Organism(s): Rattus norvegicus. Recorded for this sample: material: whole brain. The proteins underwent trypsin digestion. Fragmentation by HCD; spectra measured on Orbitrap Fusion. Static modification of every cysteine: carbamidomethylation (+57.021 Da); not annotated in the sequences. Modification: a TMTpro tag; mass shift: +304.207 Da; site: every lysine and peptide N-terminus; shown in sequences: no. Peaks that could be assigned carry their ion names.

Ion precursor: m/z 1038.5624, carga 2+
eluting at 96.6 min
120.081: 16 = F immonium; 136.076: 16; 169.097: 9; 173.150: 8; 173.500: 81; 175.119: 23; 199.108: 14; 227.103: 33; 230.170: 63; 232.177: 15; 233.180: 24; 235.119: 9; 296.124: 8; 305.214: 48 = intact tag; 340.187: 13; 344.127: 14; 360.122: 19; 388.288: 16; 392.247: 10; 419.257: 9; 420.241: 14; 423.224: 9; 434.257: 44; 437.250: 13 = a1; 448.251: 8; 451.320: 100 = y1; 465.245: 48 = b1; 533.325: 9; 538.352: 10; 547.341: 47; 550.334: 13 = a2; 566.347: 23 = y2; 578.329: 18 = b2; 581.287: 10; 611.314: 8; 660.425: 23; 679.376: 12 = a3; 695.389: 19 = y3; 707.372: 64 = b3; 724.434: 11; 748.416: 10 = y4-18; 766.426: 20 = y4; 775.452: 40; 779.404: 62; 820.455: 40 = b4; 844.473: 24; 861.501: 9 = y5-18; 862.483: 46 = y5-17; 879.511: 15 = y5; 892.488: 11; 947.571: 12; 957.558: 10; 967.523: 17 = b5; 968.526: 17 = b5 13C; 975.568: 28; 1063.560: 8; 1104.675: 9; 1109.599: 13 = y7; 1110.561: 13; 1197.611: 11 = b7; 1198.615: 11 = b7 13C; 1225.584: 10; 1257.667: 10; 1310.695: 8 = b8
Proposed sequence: CLELFTELAEDK
Assignment confidence: 99%
Calculated mass: 2075.1106 Da; Backbone bonds with an ion: 10 of 11; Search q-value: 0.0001; Stretches of unproven order: T6-E7